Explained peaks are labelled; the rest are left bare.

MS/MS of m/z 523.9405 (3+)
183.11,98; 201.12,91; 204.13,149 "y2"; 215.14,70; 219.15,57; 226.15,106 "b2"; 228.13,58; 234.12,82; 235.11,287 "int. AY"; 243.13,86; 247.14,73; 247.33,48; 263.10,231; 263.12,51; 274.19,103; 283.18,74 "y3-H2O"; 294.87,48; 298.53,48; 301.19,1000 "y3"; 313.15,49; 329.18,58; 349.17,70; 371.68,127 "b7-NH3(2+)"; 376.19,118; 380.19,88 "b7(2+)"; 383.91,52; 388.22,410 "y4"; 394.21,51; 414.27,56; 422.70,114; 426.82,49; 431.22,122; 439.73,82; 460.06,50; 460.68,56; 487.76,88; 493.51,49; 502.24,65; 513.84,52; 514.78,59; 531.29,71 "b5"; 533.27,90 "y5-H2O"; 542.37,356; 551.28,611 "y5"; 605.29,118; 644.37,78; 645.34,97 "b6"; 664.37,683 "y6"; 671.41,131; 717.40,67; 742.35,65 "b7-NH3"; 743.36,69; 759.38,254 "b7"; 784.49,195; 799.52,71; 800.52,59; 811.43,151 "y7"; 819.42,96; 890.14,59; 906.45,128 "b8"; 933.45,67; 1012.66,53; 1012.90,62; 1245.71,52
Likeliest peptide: PKAYANNFLYSPGK
Confidence: confident
PTMs: none
Chemical formula: C74H108N18O20
Theoretical neutral mass: 1568.7987 Da
Error: +0.6 ppm
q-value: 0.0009
Organism: Chaetomium thermophilum
Order taken from the database: P1-K2, A3-A5, G13-K14

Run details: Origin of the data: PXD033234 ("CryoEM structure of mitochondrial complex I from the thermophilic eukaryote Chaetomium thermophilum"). The origin of the sample is Thermochaetoides thermophila. Conditions of this sample: material: purified mitochondrial complex I. Proteolysis was carried out with trypsin. Instrument used: Orbitrap Fusion Lumos. Fragmentation used: HCD.